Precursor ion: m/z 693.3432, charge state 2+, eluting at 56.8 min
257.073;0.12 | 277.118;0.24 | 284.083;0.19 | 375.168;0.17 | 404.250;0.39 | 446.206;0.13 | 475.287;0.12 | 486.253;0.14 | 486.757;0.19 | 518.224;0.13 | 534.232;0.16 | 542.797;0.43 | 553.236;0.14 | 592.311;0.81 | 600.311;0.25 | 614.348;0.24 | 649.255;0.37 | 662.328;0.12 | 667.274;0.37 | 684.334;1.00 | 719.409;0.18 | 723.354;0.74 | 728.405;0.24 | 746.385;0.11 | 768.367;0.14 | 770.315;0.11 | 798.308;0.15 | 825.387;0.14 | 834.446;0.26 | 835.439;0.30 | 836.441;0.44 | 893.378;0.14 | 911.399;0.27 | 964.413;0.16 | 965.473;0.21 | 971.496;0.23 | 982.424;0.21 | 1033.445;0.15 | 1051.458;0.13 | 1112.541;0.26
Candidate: [Carbamidomethyl]-EDLHDMLASLGK
Reliability: tentative
Close rivals: E[Carbamidomethyl]DLHDMLASLGK - speculative
The site of the modification is ambiguous.
Measured neutral mass: 1384.672 Da
Peak identities (best match):
y4	404.25
y5	475.29
y7	719.41
y8	834.45
y9	971.50
y9^2	486.25
y10^2	542.80
y11^2	600.31
b5	667.27
b6	798.31
b7	911.40
b8	982.42
b2-18	284.08
b4-18	534.23
b5-18	649.26
b7-18	893.38
b8-18	964.41
b9-18	1051.46
a6	770.32
p-18^2	684.33

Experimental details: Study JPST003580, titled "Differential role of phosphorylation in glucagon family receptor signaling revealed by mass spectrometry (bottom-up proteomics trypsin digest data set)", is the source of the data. In terms of species, the sample is from Homo sapiens. Sample conditions: strain: FreeStyle 293-F; material: cells; treatment: vehicle (DMSO); time: 10 min. Protease used: trypsin.